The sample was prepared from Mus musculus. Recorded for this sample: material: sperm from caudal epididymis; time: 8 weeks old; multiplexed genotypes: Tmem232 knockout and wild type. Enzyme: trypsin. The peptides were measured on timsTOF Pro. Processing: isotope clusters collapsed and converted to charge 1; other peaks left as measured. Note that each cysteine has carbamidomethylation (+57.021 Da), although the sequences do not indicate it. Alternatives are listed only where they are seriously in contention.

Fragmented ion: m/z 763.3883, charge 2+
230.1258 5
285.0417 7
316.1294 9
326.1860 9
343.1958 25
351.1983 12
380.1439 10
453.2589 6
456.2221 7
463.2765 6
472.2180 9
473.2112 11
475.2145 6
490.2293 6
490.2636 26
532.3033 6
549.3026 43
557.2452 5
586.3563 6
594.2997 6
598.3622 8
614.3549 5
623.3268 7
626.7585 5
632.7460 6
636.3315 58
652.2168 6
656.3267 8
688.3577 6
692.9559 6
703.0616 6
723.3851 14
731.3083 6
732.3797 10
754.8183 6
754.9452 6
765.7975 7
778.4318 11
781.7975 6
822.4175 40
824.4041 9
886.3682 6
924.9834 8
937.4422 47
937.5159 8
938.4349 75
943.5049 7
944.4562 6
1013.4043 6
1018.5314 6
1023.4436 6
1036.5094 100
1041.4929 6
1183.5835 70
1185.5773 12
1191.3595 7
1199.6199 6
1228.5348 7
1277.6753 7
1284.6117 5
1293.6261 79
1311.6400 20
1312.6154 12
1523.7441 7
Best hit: TIQFSESRSLDSR
Probability correct: 0.90
PTMs: none
Monoisotopic mass: 1524.7532 Da
Precursor error: +5.8 ppm
Share of listed intensity explained: 34%
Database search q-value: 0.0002
Precursor neutral mass: 1524.762 Da
Order not shown by the fragments: T1-I2, S5-S9, L10-R13
Peak assignments:
230.1258 5 unassigned
285.0417 7 unassigned
316.1294 9 unassigned
326.1860 9 unassigned
343.1958 25 b3
351.1983 12 unassigned
380.1439 10 unassigned
453.2589 6 unassigned
456.2221 7 unassigned
463.2765 6 unassigned
472.2180 9 unassigned
473.2112 11 unassigned
475.2145 6 unassigned
490.2293 6 unassigned
490.2636 26 b4
532.3033 6 unassigned
549.3026 43 unassigned
557.2452 5 unassigned
586.3563 6 unassigned
594.2997 6 unassigned
598.3622 8 unassigned
614.3549 5 unassigned
623.3268 7 unassigned
626.7585 5 unassigned
632.7460 6 unassigned
636.3315 58 unassigned
652.2168 6 unassigned
656.3267 8 y11^2
688.3577 6 unassigned
692.9559 6 unassigned
703.0616 6 unassigned
723.3851 14 unassigned
731.3083 6 unassigned
732.3797 10 unassigned
754.8183 6 unassigned
754.9452 6 unassigned
765.7975 7 unassigned
778.4318 11 unassigned
781.7975 6 unassigned
822.4175 40 unassigned
824.4041 9 unassigned
886.3682 6 unassigned
924.9834 8 unassigned
937.4422 47 unassigned
937.5159 8 unassigned
938.4349 75 unassigned
943.5049 7 unassigned
944.4562 6 unassigned
1013.4043 6 unassigned
1018.5314 6 unassigned
1023.4436 6 unassigned
1036.5094 100 b9
1041.4929 6 unassigned
1183.5835 70 y10
1185.5773 12 unassigned
1191.3595 7 unassigned
1199.6199 6 unassigned
1228.5348 7 unassigned
1277.6753 7 unassigned
1284.6117 5 unassigned
1293.6261 79 y11-H2O
1311.6400 20 y11
1312.6154 12 unassigned
1523.7441 7 unassigned